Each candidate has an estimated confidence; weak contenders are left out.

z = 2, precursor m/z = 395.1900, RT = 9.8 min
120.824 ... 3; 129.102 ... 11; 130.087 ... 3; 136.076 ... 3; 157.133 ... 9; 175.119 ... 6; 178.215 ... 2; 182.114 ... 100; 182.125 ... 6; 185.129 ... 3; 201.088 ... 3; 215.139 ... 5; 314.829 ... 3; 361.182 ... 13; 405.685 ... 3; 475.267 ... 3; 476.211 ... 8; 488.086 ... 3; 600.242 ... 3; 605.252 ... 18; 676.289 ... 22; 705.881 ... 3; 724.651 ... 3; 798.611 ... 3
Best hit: IAEDADR
P(correct): 0.99
Precursor error: -1.3 ppm; Bonds covered: 5 of 6; Precursor neutral mass: 788.365 Da; Peptide ends: one end was not made by the enzyme
Interpreted peaks: 175.119 y1 | 361.182 y3 | 476.211 y4 | 605.252 y5 | 676.289 y6 | 185.129 b2 | 157.133 a2

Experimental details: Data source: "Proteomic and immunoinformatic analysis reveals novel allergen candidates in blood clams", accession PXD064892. The protease here was trypsin. What were the spectra measured on? Orbitrap Exploris 240.